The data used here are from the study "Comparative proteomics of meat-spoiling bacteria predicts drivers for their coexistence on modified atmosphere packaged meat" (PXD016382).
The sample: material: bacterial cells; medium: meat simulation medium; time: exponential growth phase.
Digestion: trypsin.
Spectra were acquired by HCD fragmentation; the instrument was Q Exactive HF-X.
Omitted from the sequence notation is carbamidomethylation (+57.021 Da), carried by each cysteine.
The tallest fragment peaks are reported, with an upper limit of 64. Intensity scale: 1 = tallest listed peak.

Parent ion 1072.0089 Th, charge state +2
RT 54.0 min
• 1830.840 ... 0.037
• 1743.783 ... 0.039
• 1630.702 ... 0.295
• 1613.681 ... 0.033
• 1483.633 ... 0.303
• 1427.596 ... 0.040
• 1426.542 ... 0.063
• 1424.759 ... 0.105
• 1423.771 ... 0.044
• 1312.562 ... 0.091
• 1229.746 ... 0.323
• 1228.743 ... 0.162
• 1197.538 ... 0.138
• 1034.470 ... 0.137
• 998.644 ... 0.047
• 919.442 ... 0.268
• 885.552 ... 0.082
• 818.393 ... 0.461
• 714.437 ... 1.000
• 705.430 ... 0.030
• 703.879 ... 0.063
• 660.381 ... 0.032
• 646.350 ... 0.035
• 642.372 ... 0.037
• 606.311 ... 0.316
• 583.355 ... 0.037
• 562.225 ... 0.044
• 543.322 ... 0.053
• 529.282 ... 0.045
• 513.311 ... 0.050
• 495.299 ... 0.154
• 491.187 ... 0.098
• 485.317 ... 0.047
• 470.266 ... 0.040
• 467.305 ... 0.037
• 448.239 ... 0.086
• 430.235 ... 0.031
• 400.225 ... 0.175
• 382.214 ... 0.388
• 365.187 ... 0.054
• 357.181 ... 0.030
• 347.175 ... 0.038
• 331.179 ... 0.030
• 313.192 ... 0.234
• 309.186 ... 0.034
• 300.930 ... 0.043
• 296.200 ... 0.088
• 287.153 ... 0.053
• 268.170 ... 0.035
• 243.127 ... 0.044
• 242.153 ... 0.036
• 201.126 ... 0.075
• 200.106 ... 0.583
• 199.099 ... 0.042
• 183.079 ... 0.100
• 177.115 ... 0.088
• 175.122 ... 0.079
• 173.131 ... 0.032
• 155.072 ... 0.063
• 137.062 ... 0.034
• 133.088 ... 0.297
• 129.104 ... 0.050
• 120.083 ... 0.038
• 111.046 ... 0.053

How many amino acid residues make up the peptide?
Its length is 19 residues.

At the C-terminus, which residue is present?
Arginine, i.e. R.

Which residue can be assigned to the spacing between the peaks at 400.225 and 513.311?
Delta = 113.086; match: leucine or isoleucine (L/I) (residue mass 113.084).

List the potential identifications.
AQLSIFGNDYDTPDGTCIR
Confidence in the match: 99%

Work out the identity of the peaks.
y1 +R 175.12 | y3 +CI 448.24 | y5 +GT 606.31 | y7 +PD 818.39 | y8 +T 919.44 | y9 +D 1034.47 | y10 +Y 1197.54 | y11 +D 1312.56 | y13 +GN 1483.63 | y14 +F 1630.70 | y15 +I 1743.78 | b2 +AQ 200.11 | b3 +L 313.19 | b4 +S 400.23 | b5 +I 513.31 | b6 +F 660.38 | y14-NH3 1613.68 | b2-NH3 183.08 | b4-H2O 382.21 | b5-H2O 495.30 | b6-H2O 642.37 | a5 485.32 | LS-CO internal 173.13 | LS internal 201.13 | QL internal 242.15 | imm F 120.08

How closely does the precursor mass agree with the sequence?
By calculation the m/z is 1071.9917, which means an error of +16.1 ppm.

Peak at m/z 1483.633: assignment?
m/z 1483.633 represents y13, namely the last 13 residues (GNDYDTPDGTCIR), charge 1+.

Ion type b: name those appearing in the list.
b2, b3, b4, b5 and b6.

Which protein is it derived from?
UDP-glucose 4-epimerase (galE, A0A5F0N5P3, Carnobacterium divergens), residues 203 to 221.